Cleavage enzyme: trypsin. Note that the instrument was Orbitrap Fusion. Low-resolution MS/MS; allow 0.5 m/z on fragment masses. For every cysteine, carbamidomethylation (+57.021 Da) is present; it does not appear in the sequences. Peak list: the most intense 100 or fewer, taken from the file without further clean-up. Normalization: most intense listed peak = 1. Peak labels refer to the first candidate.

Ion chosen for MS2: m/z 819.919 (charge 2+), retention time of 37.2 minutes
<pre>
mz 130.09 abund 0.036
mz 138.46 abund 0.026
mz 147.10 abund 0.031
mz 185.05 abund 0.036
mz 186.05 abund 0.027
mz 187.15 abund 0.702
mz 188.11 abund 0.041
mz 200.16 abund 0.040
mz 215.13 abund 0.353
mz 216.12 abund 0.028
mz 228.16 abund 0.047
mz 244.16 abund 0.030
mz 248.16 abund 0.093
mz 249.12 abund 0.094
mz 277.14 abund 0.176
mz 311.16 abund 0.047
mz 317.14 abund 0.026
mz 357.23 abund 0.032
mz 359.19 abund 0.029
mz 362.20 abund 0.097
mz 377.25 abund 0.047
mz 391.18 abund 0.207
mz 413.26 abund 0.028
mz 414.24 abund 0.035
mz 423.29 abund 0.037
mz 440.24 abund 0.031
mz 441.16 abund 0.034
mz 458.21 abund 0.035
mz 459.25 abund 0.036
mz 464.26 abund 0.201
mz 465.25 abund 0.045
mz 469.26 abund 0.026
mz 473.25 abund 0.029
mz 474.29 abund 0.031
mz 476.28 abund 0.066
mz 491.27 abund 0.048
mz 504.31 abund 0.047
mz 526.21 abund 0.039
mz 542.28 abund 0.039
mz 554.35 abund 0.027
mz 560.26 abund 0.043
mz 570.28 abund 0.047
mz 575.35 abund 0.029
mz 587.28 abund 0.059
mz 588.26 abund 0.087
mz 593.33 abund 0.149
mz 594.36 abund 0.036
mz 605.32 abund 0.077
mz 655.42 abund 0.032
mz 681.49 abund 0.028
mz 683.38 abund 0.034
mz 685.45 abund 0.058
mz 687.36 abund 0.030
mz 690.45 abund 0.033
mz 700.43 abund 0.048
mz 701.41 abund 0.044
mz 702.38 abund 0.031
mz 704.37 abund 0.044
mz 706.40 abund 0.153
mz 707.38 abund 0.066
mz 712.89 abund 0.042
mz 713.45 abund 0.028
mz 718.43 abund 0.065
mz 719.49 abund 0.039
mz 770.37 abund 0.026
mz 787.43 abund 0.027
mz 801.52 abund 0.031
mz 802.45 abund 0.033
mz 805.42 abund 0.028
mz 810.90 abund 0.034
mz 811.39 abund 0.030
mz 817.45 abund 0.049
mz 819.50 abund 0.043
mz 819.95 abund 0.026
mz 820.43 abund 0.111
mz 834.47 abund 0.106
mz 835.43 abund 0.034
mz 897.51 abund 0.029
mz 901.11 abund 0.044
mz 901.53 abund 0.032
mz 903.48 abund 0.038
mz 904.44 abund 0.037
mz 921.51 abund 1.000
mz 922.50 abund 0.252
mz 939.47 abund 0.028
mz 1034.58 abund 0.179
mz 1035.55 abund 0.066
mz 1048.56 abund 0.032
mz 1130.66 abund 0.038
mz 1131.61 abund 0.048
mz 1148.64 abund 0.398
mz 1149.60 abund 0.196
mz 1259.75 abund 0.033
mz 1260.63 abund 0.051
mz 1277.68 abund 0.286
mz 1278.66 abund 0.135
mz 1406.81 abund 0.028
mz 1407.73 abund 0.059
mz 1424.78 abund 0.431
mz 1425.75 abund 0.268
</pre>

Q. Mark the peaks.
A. y1-NH3 = 130.09, y1 = 147.10, a2 = 187.15, b2 = 215.13, y2 = 248.16, y3-H2O = 359.19, b3 = 362.20, y3 = 377.25, y4 = 464.26, y4 isotope = 465.25, b4-H2O = 473.25, b4 = 491.27, b5-H2O = 587.28, b5-NH3 = 588.26, y5 = 593.33, y5 isotope = 594.36, b5 = 605.32, a6 = 690.45, b6-H2O = 700.43, y6 = 706.40, y6 isotope = 707.38, y12²⁺ = 712.89, b6 = 718.43, b6 isotope = 719.49, b7-H2O = 787.43, b7 = 805.42, y7-NH3 = 817.45, y7 = 834.47, y7 isotope = 835.43, y8-H2O = 903.48, y8 = 921.51, y8 isotope = 922.50, y9 = 1034.58, y9 isotope = 1035.55, y10-H2O = 1130.66, y10-NH3 = 1131.61, y10 = 1148.64, y10 isotope = 1149.60, y11-H2O = 1259.75, y11-NH3 = 1260.63, y11 = 1277.68, y11 isotope = 1278.66, y12-H2O = 1406.81, y12-NH3 = 1407.73, y12 = 1424.78, y12 isotope = 1425.75

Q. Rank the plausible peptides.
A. TIFENISQLESETK (prob. 0.99)

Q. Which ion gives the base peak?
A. The peak at m/z 921.51 is the ion y8, which here means the last 8 residues (SQLESETK), charge 1+.

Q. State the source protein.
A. SMC domain protein (Nmar_1245, A9A1G2), residues 451 to 464.

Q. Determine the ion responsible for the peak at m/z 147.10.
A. m/z 147.10 = y1; the last residue (K), charge 1+.

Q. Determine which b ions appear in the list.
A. b2, b3, b4, b5, b6 and b7.